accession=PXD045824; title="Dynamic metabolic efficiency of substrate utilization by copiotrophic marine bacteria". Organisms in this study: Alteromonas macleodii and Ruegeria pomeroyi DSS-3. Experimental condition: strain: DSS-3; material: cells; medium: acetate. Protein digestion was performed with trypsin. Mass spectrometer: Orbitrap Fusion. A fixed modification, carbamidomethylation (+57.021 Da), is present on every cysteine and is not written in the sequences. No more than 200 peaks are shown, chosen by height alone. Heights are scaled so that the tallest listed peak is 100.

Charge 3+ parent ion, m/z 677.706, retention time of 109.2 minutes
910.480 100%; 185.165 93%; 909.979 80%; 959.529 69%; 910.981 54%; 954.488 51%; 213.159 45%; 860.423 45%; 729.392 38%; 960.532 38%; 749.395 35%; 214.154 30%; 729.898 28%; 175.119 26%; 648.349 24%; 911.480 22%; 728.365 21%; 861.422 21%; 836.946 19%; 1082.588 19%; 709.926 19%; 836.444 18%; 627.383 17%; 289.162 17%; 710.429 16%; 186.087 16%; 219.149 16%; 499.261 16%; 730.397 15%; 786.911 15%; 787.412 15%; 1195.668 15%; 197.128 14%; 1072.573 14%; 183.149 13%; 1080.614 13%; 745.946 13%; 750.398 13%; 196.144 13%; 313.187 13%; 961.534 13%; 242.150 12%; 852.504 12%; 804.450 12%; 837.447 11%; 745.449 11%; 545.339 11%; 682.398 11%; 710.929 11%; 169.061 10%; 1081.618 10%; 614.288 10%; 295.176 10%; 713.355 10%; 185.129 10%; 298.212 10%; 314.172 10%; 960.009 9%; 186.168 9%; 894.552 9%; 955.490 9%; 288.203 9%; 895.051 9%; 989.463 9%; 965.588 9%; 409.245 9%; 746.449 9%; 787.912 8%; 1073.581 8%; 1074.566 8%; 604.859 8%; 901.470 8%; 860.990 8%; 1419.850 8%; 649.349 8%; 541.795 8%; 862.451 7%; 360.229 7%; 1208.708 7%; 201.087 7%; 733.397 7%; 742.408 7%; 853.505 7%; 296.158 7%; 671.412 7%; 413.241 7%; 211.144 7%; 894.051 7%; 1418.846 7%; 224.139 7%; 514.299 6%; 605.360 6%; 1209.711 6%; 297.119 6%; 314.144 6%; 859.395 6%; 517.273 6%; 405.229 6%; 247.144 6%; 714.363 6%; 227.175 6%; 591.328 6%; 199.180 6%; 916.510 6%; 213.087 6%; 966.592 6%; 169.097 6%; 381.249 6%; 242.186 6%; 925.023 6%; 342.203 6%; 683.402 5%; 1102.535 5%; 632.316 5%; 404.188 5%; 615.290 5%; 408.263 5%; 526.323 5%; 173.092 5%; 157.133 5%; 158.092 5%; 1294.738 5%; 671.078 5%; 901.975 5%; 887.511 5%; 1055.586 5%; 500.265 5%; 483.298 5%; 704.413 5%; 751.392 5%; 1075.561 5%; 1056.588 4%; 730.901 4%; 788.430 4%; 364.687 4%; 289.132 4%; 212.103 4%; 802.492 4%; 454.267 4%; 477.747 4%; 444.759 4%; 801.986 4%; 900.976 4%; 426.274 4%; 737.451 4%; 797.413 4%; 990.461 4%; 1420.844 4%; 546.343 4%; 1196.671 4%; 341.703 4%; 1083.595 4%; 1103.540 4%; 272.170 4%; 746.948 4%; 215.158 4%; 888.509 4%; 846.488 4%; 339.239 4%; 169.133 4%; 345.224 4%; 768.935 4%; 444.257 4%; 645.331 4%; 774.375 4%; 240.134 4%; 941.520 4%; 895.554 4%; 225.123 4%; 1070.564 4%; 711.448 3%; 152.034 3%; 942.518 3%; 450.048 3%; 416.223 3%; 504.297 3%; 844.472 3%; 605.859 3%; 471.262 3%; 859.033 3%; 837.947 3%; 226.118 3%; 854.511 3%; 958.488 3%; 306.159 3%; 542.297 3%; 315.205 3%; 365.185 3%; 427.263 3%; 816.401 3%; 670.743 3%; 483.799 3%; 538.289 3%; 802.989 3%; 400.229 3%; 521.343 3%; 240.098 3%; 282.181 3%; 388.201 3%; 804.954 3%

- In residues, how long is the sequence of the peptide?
  18 residues.

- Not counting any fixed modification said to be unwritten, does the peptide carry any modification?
  No, nothing to report.

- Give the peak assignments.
  y_1-NH3 = 158.092, y_1 = 175.119, a_2 = 185.165, a_2 13C = 186.168, b_2 = 213.159, y_2-NH3 = 289.132, y_2 = 306.159, b_3 = 360.229, y_3-NH3 = 388.201, y_3 = 405.229, y_9-H2O(2+) = 471.262, int(DNRI) = 499.261, int(DNRI) 13C = 500.265, y_4 = 504.297, y_5 = 591.328, y_6 = 648.349, y_6 13C = 649.349, y_13(2+) = 729.392, y_13(2+) 13C = 729.898, y_13(2+) 13C2 = 730.397, y_13(2+) 13C3 = 730.901, y_7 = 749.395, y_7 13C = 750.398, y_14(2+) = 786.911, y_14(2+) 13C = 787.412, y_14(2+) 13C2 = 787.912, y_15(2+) = 836.444, y_15(2+) 13C = 836.946, y_15(2+) 13C2 = 837.447, y_15(2+) 13C3 = 837.947, b_7 = 844.472, y_16-H2O(2+) = 900.976, y_16-NH3(2+) = 901.470, y_16-NH3(2+) 13C = 901.975, y_16(2+) = 909.979, y_16(2+) 13C = 910.480, y_16(2+) 13C2 = 910.981, y_16(2+) 13C3 = 911.480, y_9-H2O = 941.520, y_9-H2O 13C = 942.518, y_9 = 959.529, y_9 13C = 960.532, y_9 13C2 = 961.534, b_9 = 1072.573, b_9 13C = 1073.581, y_10 = 1074.566, y_10 13C = 1075.561

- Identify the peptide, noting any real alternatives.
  {"LVFVDNRIDPLTGSVVMR": "99%"}
Looks chimeric with: QIALIAPIKDLGLHTVAVR [z=3] - b_2 = 242.150, b_3 = 313.187, y_3 = 345.224, y_5 = 545.339, y_6 = 682.398, y_8 = 852.504, y_9 = 965.588, y_10 = 1080.614, y_11 = 1208.708, y_13 = 1418.846